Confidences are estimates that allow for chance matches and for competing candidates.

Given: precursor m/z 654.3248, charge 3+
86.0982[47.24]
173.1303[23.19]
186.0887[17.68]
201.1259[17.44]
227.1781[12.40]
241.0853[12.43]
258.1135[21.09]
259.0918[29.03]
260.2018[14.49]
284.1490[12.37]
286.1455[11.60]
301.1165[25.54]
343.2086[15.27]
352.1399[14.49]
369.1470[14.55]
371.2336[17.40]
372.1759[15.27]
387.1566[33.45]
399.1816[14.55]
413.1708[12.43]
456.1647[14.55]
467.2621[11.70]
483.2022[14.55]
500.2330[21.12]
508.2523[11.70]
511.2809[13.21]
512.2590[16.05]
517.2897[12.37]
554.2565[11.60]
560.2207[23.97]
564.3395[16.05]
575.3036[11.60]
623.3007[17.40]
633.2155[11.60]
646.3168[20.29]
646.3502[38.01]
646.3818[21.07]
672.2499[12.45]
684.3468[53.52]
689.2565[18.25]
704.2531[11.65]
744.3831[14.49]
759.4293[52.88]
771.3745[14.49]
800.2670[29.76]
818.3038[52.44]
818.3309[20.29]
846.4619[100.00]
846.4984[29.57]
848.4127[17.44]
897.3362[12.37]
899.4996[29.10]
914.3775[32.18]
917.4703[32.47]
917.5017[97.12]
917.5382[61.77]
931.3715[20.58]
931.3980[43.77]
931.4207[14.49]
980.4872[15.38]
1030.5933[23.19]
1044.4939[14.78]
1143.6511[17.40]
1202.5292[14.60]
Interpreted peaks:
  260.2018 y2+
  517.2897 y4+
  646.3502 y5+
  759.4293 y6+
  846.4619 y7+
  917.5017 y8+
  1030.5933 y9+
  1143.6511 y10+
  186.0887 b2+
  301.1165 b3+
  560.2207 b5+
  689.2565 b6+
  818.3038 b7+
  931.3715 b8+
  1044.4939 b9+
  1202.5292 b11+
  371.2336 y3-NH3+
  899.4996 y8-H2O+
  914.3775 b8-NH3+
  173.1303 internal SL-CO
  201.1259 internal SL
  227.1781 internal LI
  241.0853 internal EE-H2O
  259.0918 internal EE
  372.1759 internal EEL
  387.1566 internal QEE
  86.0982 immonium L/I
Peptide call: NADMQEELIASLEEQLK [0.99]
Modifications: none; Monoisotopic mass: 1959.9459 Da; Intensity explained: 53%; Protein: Pogo transposable element with ZNF domain (POGZ, Q7Z3K3); Taxon: Homo sapiens; Measured neutral mass: 1959.953 Da; Stretches of unproven order: N1-A2, M4-Q5, E14-Q15, L16-K17

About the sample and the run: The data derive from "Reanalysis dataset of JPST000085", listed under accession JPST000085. Species: Homo sapiens. Sample conditions: strain: 585A1 induced pluripotent stem cell line; material: cells. The sample was digested using trypsin. Note that the instrument was TripleTOF 5600.